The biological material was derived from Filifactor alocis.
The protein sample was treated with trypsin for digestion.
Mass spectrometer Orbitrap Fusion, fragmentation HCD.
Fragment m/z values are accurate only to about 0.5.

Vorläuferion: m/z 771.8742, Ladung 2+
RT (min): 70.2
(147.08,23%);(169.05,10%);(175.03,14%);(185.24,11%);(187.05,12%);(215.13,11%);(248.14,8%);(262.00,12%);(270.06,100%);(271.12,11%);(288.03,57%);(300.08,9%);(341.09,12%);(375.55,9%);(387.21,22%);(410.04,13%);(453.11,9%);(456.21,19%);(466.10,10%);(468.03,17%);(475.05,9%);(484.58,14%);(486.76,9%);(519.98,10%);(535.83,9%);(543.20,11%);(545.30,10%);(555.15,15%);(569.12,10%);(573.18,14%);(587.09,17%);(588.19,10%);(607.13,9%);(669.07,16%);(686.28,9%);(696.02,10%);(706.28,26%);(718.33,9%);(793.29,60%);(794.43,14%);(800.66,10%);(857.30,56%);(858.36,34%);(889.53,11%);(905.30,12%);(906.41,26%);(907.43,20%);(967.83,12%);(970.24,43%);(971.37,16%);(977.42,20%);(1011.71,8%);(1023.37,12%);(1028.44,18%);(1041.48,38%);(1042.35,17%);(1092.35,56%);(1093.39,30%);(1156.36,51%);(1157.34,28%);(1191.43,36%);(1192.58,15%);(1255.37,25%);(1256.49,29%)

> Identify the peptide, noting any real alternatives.
SSIVDALSTM(ox)M(ox)IDK
Match probability: 99%

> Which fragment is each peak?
{"262.00": "y2", "669.07": "y5", "857.30": "y7", "970.24": "y8", "1041.48": "y9", "1156.36": "y10", "1255.37": "y11", "175.03": "b2", "288.03": "b3", "387.21": "b4", "573.18": "b6", "686.28": "b7", "1023.37": "y9-H2O", "270.06": "b3-H2O", "555.15": "b6-H2O", "545.30": "a6", "147.08": "y1 or a2", "858.36": "y7 13C", "971.37": "y8 13C", "1042.35": "y9 13C", "1157.34": "y10 13C"}

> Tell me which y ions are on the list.
y2, y5, y7, y8, y9, y10 and y11.

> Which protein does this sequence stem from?
Glyceraldehyde-3-phosphate dehydrogenase (gap, D6GSK9), residues 295 to 308.

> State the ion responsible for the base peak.
It is b3-H2O at m/z 270.06: the first 3 residues (SSI), charge 1+ after loss of water.

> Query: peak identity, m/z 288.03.
m/z 288.03 is due to b3, that is, the first 3 residues (SSI), charge 1+.